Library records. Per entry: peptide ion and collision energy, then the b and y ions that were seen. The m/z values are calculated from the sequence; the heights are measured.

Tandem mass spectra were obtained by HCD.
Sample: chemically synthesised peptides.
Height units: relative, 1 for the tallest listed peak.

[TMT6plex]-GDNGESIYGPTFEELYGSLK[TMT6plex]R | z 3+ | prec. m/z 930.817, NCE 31
m=175.12 h=0.43 (y1);
m=287.19 h=0.05 (b1);
m=366.75 h=0.05 (y4²⁺);
m=395.26 h=0.09 (y5²⁺);
m=402.22 h=0.52 (b2);
m=476.79 h=0.12 (y6²⁺);
m=516.26 h=0.09 (b3);
m=533.33 h=0.37 (y7²⁺);
m=573.28 h=0.07 (b4);
m=597.86 h=0.38 (y8²⁺);
m=662.38 h=0.09 (y9²⁺);
m=702.33 h=0.37 (b5);
m=732.49 h=0.07 (y4);
m=735.91 h=0.10 (y10²⁺);
m=789.36 h=0.38 (b6);
m=789.51 h=0.30 (y5);
m=834.96 h=0.45 (y12²⁺);
m=863.47 h=0.71 (y13²⁺);
m=902.44 h=1.00 (b7);
m=945.00 h=0.68 (y14²⁺);
m=952.58 h=0.38 (y6);
m=1001.55 h=0.18 (y15²⁺);
m=1045.06 h=0.50 (y16²⁺);
m=1109.58 h=0.08 (y17²⁺);
m=1122.53 h=0.59 (b9);
m=1138.09 h=0.18 (y18²⁺);
m=1194.70 h=0.21 (y8);
m=1195.12 h=0.43 (y19²⁺);
m=1252.63 h=0.08 (y20²⁺);
m=1308.67 h=0.44 (b20²⁺);
m=1320.63 h=0.10 (b11);
m=1323.75 h=0.19 (y9);
m=1470.82 h=0.08 (y10);
m=1596.74 h=0.09 (b13);
m=1668.92 h=0.09 (y12)

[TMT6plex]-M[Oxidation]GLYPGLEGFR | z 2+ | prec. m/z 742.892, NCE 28
m=175.12 h=0.39 (y1);
m=377.21 h=0.33 (b1);
m=379.21 h=1.00 (y3);
m=434.23 h=0.05 (b2);
m=508.25 h=0.04 (y4);
m=547.31 h=0.29 (b3);
m=678.36 h=0.06 (y6);
m=775.41 h=0.74 (y7);
m=864.45 h=0.05 (b6);
m=938.47 h=0.23 (y8);
m=977.53 h=0.07 (b7);
m=1051.56 h=0.04 (y9);
m=1106.58 h=0.21 (b8);
m=1108.58 h=0.30 (y10);
m=1163.60 h=0.09 (b9);
m=1310.67 h=0.05 (b10)

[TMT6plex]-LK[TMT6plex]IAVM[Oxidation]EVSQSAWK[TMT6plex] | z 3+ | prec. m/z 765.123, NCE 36
m=343.25 h=0.22 (b1);
m=350.76 h=0.17 (b2²⁺);
m=376.28 h=1.00 (y1);
m=407.30 h=0.28 (b3²⁺);
m=442.82 h=0.72 (b4²⁺);
m=492.35 h=0.72 (b5²⁺);
m=562.36 h=0.89 (y2);
m=565.87 h=0.33 (b6²⁺);
m=630.39 h=0.83 (b7²⁺);
m=633.39 h=0.61 (y3);
m=679.93 h=0.44 (b8²⁺);
m=700.51 h=0.11 (b2);
m=720.42 h=1.00 (y4);
m=723.44 h=0.28 (b9²⁺);
m=787.47 h=0.11 (b10²⁺);
m=813.60 h=0.11 (b3);
m=830.99 h=0.06 (b11²⁺);
m=848.48 h=0.28 (y5);
m=884.63 h=0.22 (b4);
m=935.51 h=0.94 (y6);
m=983.70 h=0.17 (b5);
m=1034.58 h=0.22 (y7);
m=1163.63 h=0.17 (y8);
m=1259.78 h=0.06 (b7)

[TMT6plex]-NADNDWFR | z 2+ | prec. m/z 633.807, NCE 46
m=175.12 h=1.00 (y1);
m=322.19 h=0.19 (y2);
m=344.21 h=0.42 (b1);
m=415.25 h=0.21 (b2);
m=508.27 h=0.73 (y3);
m=530.28 h=0.59 (b3);
m=623.29 h=0.04 (y4);
m=644.32 h=0.21 (b4);
m=737.34 h=0.20 (y5);
m=759.35 h=0.72 (b5);
m=852.36 h=0.02 (y6);
m=923.40 h=0.02 (y7)

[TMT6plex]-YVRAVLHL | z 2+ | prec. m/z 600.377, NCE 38
m=132.10 h=0.15 (y1);
m=269.16 h=0.88 (y2);
m=360.22 h=0.08 (b4²⁺);
m=382.24 h=0.15 (y3);
m=393.23 h=0.16 (b1);
m=409.76 h=0.19 (b5²⁺);
m=466.30 h=0.37 (b6²⁺);
m=492.30 h=0.09 (b2);
m=534.83 h=1.00 (b7²⁺);
m=648.40 h=0.06 (b3);
m=719.44 h=0.06 (b4);
m=807.52 h=0.08 (y7);
m=818.51 h=0.15 (b5);
m=931.59 h=0.40 (b6)

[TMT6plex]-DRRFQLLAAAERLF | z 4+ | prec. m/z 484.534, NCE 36
m=219.80 h=0.03 (b3³⁺);
m=268.83 h=0.03 (b4³⁺);
m=311.51 h=0.54 (b5³⁺);
m=329.20 h=0.04 (b3²⁺);
m=345.20 h=0.22 (b1);
m=349.21 h=0.46 (b6³⁺);
m=386.90 h=0.59 (b7³⁺);
m=402.74 h=0.19 (b4²⁺);
m=410.58 h=0.32 (b8³⁺);
m=434.26 h=0.10 (b9³⁺);
m=466.77 h=0.60 (b5²⁺);
m=501.30 h=0.18 (b2);
m=502.30 h=0.04 (y9²⁺);
m=523.31 h=0.51 (b6²⁺);
m=530.98 h=0.18 (y13³⁺);
m=579.85 h=0.32 (b7²⁺);
m=615.37 h=0.26 (b8²⁺);
m=635.35 h=0.44 (y5);
m=650.89 h=0.07 (b9²⁺);
m=706.39 h=0.81 (y6);
m=777.43 h=1.00 (y7);
m=890.51 h=0.12 (y8)

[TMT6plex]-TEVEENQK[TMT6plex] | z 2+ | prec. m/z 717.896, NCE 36
m=331.22 h=0.44 (b1);
m=376.28 h=0.59 (y1);
m=460.26 h=1.00 (b2);
m=504.33 h=0.15 (y2);
m=559.33 h=0.44 (b3);
m=618.38 h=0.57 (y3);
m=688.37 h=0.59 (b4);
m=747.42 h=0.73 (y4);
m=817.41 h=0.58 (b5);
m=876.46 h=0.69 (y5);
m=931.46 h=0.20 (b6);
m=975.53 h=0.58 (y6);
m=1059.52 h=0.41 (b7);
m=1104.57 h=0.57 (y7)

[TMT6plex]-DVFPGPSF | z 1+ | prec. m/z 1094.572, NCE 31
m=253.12 h=0.01 (y2);
m=345.20 h=0.26 (b1);
m=350.17 h=0.13 (y3);
m=407.19 h=0.06 (y4);
m=444.27 h=0.54 (b2);
m=504.25 h=0.34 (y5);
m=591.33 h=1.00 (b3);
m=651.31 h=0.14 (y6);
m=688.39 h=0.08 (b4);
m=745.41 h=0.16 (b5);
m=929.49 h=0.04 (b7)

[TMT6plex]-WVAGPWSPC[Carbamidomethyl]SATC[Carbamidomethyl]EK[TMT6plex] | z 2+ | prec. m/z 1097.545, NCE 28
m=376.28 h=0.47 (y1);
m=416.25 h=0.66 (b1);
m=505.32 h=0.11 (y2);
m=515.32 h=0.88 (b2);
m=586.36 h=1.00 (b3);
m=643.38 h=0.74 (b4);
m=665.35 h=0.16 (y3);
m=766.40 h=0.19 (y4);
m=776.36 h=0.11 (y11²⁺);
m=804.87 h=0.12 (y12²⁺);
m=837.43 h=0.09 (y5);
m=840.39 h=0.10 (y13²⁺);
m=889.92 h=0.06 (y14²⁺);
m=924.47 h=0.09 (y6);
m=926.51 h=0.31 (b6);
m=1013.54 h=0.57 (b7);
m=1181.55 h=0.65 (y8);
m=1268.58 h=0.27 (y9);
m=1551.71 h=0.10 (y11);
m=1608.73 h=0.15 (y12);
m=1679.77 h=0.12 (y13)

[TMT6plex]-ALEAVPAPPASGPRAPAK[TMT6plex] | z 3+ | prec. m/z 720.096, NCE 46
m=301.21 h=0.64 (b1);
m=376.28 h=0.17 (y1);
m=386.26 h=0.01 (y5²⁺);
m=414.29 h=0.33 (b2);
m=434.78 h=0.02 (y6²⁺);
m=447.31 h=0.04 (y2);
m=506.81 h=0.01 (y8²⁺);
m=542.33 h=0.06 (y9²⁺);
m=543.33 h=1.00 (b3);
m=544.37 h=0.41 (y3);
m=590.85 h=0.05 (y10²⁺);
m=614.37 h=0.83 (b4);
m=639.38 h=0.26 (y11²⁺);
m=674.90 h=0.04 (y12²⁺);
m=713.44 h=0.35 (b5);
m=723.42 h=0.08 (y13²⁺);
m=810.49 h=0.02 (b6);
m=868.56 h=0.01 (y6);
m=881.53 h=0.05 (b7);
m=925.58 h=0.02 (y7);
m=1012.61 h=0.01 (y8);
m=1083.65 h=0.01 (y9);
m=1180.70 h=0.07 (y10);
m=1277.75 h=0.06 (y11);
m=1290.73 h=0.03 (b12);
m=1348.79 h=0.02 (y12);
m=1387.78 h=0.01 (b13);
m=1445.84 h=0.07 (y13)

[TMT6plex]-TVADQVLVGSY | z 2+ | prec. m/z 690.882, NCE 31
m=182.08 h=0.17 (y1);
m=269.11 h=0.12 (y2);
m=326.13 h=0.05 (y3);
m=425.20 h=0.03 (y4);
m=430.29 h=0.03 (b2);
m=501.32 h=0.04 (b3);
m=616.35 h=0.19 (b4);
m=744.41 h=0.83 (b5);
m=843.48 h=1.00 (b6);
m=956.56 h=0.59 (b7);
m=1055.63 h=0.16 (b8);
m=1112.65 h=0.06 (b9)

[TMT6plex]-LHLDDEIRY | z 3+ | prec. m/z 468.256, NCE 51
m=182.08 h=0.01 (y1);
m=240.66 h=0.04 (b2²⁺);
m=338.18 h=0.06 (y2);
m=343.25 h=1.00 (b1);
m=348.17 h=0.02 (y5²⁺);
m=354.72 h=0.02 (b4²⁺);
m=412.23 h=0.01 (b5²⁺);
m=451.27 h=0.09 (y3);
m=480.31 h=0.23 (b2);
m=580.31 h=0.05 (y4);
m=695.34 h=0.02 (y5);
m=810.36 h=0.01 (y6)

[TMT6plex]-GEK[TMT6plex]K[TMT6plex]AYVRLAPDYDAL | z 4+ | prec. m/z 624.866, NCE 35
m=132.10 h=0.20 (y1);
m=203.14 h=0.11 (y2);
m=540.68 h=0.03 (b8³⁺);
m=578.37 h=0.01 (b9³⁺);
m=601.40 h=0.01 (b5²⁺);
m=602.05 h=0.04 (b10³⁺);
m=672.75 h=0.41 (b12³⁺);
m=727.10 h=0.05 (b13³⁺);
m=737.42 h=0.02 (y15³⁺);
m=765.44 h=1.00 (b14³⁺);
m=789.12 h=0.13 (b15³⁺);
m=1008.61 h=0.01 (b12²⁺);
m=1147.66 h=0.02 (b14²⁺)

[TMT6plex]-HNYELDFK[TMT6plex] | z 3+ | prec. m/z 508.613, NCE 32
m=184.12 h=0.02 (b1²⁺);
m=241.14 h=0.40 (b2²⁺);
m=262.18 h=0.06 (y2²⁺);
m=322.67 h=0.54 (b3²⁺);
m=367.23 h=0.28 (b1);
m=376.28 h=0.60 (y1);
m=387.19 h=0.85 (b4²⁺);
m=443.73 h=0.11 (b5²⁺);
m=481.27 h=0.54 (b2);
m=501.25 h=0.20 (b6²⁺);
m=523.34 h=0.94 (y2);
m=638.37 h=1.00 (y3);
m=644.34 h=0.21 (b3);
m=751.46 h=0.49 (y4);
m=773.38 h=0.51 (b4);
m=880.50 h=0.13 (y5);
m=886.46 h=0.04 (b5);
m=1001.49 h=0.07 (b6)